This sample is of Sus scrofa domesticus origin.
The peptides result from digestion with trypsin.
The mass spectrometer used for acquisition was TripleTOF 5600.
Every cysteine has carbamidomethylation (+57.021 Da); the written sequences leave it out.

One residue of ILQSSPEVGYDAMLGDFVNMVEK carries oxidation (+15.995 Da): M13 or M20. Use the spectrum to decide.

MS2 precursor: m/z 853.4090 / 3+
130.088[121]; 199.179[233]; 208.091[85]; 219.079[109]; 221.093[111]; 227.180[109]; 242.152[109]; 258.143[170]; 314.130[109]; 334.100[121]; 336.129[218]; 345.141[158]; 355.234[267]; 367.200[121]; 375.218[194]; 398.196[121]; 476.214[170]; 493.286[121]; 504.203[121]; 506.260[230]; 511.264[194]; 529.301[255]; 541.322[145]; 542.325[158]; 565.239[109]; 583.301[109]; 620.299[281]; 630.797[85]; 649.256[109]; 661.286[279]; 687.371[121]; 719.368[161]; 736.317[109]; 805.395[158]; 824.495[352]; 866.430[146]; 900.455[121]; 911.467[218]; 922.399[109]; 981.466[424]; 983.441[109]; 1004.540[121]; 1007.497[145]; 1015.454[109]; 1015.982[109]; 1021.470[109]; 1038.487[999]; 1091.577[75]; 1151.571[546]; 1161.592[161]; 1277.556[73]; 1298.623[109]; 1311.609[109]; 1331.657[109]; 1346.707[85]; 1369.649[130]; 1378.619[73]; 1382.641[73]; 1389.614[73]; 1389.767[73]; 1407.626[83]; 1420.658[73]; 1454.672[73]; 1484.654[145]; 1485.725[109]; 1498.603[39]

The modification lies on M13, hence ILQSSPEVGYDAM[+15.9949]LGDFVNMVEK. The assignment to M13 agrees with y8 at 981.466, y9 at 1038.487 and y10 at 1151.571, while the assignment to M20 does not.

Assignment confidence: secure
Fragment matches: 375.218 y3, 506.260 y4, 620.299 y5, 719.368 y6, 866.430 y7, 981.466 y8, 1038.487 y9, 1151.571 y10, 1298.623 y11, 1369.649 y12, 1484.654 y13, 1015.454 y18 2+, 227.180 b2, 355.234 b3, 529.301 b5, 911.467 b9, 1407.626 b13, 130.088 y1-NH3, 258.143 y2-H2O, 1021.470 y9-NH3, 1420.658 y13-CH4SO, 1389.614 b13-H2O, 199.179 a2, 219.079 AM[+15.9949] internal, 314.130 SPE internal